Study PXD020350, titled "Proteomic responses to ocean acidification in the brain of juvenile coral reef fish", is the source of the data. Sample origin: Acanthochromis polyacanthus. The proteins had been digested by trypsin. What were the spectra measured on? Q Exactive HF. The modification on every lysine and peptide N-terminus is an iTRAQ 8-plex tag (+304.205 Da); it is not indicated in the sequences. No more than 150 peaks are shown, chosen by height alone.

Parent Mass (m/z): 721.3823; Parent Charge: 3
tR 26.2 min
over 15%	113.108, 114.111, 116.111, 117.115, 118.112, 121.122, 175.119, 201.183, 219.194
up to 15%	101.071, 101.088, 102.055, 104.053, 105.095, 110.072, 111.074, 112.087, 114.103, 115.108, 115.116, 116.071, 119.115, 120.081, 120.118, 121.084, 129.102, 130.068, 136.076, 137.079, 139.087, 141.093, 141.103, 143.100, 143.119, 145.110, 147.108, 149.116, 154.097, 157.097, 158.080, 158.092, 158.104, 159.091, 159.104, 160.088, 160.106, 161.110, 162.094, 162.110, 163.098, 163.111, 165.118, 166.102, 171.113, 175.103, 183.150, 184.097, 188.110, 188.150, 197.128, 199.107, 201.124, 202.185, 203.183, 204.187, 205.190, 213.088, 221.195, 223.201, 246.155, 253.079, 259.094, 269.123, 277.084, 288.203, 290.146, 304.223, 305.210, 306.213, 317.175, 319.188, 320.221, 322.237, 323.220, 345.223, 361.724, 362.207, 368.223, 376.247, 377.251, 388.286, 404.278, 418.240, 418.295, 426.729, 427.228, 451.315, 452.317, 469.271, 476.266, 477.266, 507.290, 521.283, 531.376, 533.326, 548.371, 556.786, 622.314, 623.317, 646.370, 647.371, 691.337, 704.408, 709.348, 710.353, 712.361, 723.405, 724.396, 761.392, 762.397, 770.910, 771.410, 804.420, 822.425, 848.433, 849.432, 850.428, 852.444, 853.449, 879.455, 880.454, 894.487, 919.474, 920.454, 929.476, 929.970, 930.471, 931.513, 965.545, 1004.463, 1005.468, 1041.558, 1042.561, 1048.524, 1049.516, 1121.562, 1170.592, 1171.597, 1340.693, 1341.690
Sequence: AMDSLGIEFGDKDR
Confidence: confident, 99%
Modified residues: only the fixed ones | Theoretical neutral mass: 2161.1299 Da | Precursor mass error: -2.2 ppm | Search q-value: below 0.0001 | From protein: Guanine nucleotide-binding protein G(o) subunit alpha (A0A3Q1EXH1) | Position in protein: 87-100 | Protein's organism: Acanthochromis polyacanthus | Measured neutral mass: 2161.125 Da | Residues the ladder does not order: G10-D11
Fragment ions:
- immonium E, 102.055
- immonium M, 104.053
- immonium R-NH3, 112.087
- reporter ion, 113.108
- reporter ion, 114.103
- reporter ion, 114.111
- reporter ion, 115.108
- reporter ion, 115.116
- reporter ion, 116.111
- reporter ion, 117.115
- reporter ion, 118.112
- reporter ion, 119.115
- reporter ion, 120.118
- reporter ion, 121.122
- y(1)-NH3, 158.092
- y(1), 175.119
- y(2), 290.146
- tag ion, 305.210
- tag ion isotope, 306.213
- y(3) 2+, 361.724
- b(1), 376.247
- b(1) isotope, 377.251
- b(2), 507.290
- y(6) 2+, 521.283
- b(3), 622.314
- b(3) isotope, 623.317
- b(4)-H2O, 691.337
- b(4), 709.348
- b(4) isotope, 710.353
- y(11) 2+, 770.910
- y(11) 2+ isotope, 771.410
- b(5)-H2O, 804.420
- b(5), 822.425
- b(6), 879.455
- b(6) isotope, 880.454
- y(5), 894.487
- y(6), 1041.558
- y(6) isotope, 1042.561
- b(8), 1121.562
- y(7), 1170.592
- y(7) isotope, 1171.597
- y(9), 1340.693
- y(9) isotope, 1341.690
Looks chimeric with: RFDEIM(ox)EASDGIMVAR/3 at m/z 720.69, with y(2) 246.155, y(3) 345.223, y(6) 646.370, b(3) 723.405, y(7) 761.392, b(4) 852.444